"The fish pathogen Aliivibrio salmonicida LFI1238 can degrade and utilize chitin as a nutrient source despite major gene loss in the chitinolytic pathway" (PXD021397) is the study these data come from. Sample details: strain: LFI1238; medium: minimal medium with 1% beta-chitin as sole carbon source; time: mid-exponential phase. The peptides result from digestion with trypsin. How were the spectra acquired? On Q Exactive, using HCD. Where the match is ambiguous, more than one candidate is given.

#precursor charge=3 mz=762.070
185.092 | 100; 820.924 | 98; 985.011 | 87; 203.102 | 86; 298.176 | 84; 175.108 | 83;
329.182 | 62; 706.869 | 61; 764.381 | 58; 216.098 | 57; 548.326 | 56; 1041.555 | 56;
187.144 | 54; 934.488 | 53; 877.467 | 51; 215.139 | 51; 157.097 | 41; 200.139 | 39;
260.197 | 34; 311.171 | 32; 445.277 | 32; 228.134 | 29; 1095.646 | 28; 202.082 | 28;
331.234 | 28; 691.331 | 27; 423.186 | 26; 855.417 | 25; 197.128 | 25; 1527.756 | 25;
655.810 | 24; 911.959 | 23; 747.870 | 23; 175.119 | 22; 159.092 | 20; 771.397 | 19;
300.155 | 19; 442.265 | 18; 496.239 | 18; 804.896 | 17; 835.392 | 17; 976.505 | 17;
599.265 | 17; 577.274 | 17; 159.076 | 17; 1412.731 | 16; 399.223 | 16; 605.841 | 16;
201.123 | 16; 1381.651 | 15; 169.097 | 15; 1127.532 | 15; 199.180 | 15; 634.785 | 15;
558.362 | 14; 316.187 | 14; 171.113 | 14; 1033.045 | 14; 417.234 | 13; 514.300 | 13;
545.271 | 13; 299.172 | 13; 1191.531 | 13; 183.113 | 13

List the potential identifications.
TTLTNLLDSDDIRHMLNALK, probability 99%

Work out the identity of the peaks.
185.092  b2-H2O
820.924  y14²⁺
985.011  y17²⁺
203.102  b2
298.176  b3-H2O
175.108  a2
329.182  LTN internal
706.869  y12²⁺
764.381  y13²⁺
216.098  TN internal
548.326  y9²⁺
1041.555  y18²⁺
187.144  TL-CO internal
934.488  y16²⁺
877.467  y15²⁺
215.139  TL internal
200.139  NL-CO internal
260.197  y2
311.171  LTN-H2O internal
445.277  y4
228.134  NL internal
1095.646  y9
331.234  y3
855.417  b15-NH3²⁺
197.128  TL-H2O internal
1527.756  y13
911.959  b16-NH3²⁺
442.265  LTNL internal
976.505  y17-NH3²⁺
1412.731  y12
399.223  b4-H2O
605.841  y10²⁺
558.362  y5
316.187  b3
1033.045  y18-NH3²⁺
417.234  b4
299.172  LNA internal